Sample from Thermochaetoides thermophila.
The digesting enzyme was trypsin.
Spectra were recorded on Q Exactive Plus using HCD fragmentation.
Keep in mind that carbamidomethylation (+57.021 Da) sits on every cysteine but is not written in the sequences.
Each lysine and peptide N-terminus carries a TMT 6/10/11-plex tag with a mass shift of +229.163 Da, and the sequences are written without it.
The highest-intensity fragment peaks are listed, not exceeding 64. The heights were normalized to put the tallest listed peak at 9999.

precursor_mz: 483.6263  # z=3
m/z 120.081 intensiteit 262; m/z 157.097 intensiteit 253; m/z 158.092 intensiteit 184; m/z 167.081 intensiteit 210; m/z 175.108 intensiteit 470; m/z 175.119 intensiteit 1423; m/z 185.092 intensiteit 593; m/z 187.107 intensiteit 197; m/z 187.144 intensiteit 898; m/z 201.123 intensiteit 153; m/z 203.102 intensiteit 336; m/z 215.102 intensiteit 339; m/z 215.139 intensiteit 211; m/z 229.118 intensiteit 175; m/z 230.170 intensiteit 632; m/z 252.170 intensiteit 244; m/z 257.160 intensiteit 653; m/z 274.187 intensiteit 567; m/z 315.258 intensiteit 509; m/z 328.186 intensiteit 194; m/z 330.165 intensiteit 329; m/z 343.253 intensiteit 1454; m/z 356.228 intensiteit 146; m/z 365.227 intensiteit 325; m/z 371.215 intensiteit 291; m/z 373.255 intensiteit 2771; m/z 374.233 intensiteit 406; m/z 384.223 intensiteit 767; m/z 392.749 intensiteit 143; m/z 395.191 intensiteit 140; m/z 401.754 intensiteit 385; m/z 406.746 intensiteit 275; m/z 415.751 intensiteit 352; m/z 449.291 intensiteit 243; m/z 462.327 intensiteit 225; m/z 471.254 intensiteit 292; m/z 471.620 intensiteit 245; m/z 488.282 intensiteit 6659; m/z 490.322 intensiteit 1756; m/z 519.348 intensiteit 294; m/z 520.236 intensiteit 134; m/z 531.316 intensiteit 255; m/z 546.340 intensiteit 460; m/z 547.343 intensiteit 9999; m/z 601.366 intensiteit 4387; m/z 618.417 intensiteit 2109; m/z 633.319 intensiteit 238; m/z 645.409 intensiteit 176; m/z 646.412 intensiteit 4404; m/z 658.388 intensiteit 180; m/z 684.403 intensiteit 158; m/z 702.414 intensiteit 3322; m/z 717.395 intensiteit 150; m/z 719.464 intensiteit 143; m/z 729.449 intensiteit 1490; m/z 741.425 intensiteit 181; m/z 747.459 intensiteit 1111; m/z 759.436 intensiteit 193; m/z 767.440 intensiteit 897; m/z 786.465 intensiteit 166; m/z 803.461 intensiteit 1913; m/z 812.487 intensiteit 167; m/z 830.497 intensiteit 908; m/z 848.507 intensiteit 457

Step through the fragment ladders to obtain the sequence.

A neutral mass of 1447.857 Da follows from the precursor at m/z 483.6263 with charge 3+.

Here is the y series, read from the C-terminus and starting from water plus a proton (19.018):
y1 175.119: +156.101 = R
y2 274.187: +99.068 = V
y3 373.255: +99.068 = V
y4 488.282: +115.027 = D
y5 601.366: +113.084 = L/I
y6 702.414: +101.048 = T
y7 803.461: +101.047 = T
The whole peptide (MH+) lies 645.40 above the last y ion, matching unidentified residues

Here is the b series, read from the N-terminus and starting from a proton (1.007):
b1 343.253: +342.246 = L/I with the terminal +229.16
b2 490.322: +147.069 = F
b3 547.343: +57.021 = G
b4 646.412: +99.069 = V
b5 747.459: +101.047 = T
b6 848.507: +101.048 = T

Answer: the peptide is LFGVTTLDVVR, with calculated mass 1447.860 Da. Caveat: nothing in these steps tells L from I.

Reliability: 0.99
Explained peaks: y1 +R (175.119), y2 +V (274.187), y3 +V (373.255), y4 +D (488.282), y5 +L (601.366), y6 +T (702.414), y7 +T (803.461), b1 +L (343.253), b2 +F (490.322), b3 +G (547.343), b4 +V (646.412), b5 +T (747.459), b6 +T (848.507), y1-NH3 (158.092), y2-NH3 (257.160), y3-NH3 (356.228), y4-NH3 (471.254), y6-H2O (684.403), b5-H2O (729.449), b6-H2O (830.497), a1 (315.258), a2 (462.327), a3 (519.348), a4 (618.417), a5 (719.464), internal-GV (157.097), internal-TT-CO (175.108), internal-TT-H2O (185.092), internal-DV-CO (187.107), internal-TL-CO (187.144), internal-VT (201.123), internal-TT (203.102), internal-DV (215.102), internal-TL (215.139), internal-LD (229.118), internal-LDV (328.186), internal-TLD (330.165), imm(F) (120.081), intact tag (230.170)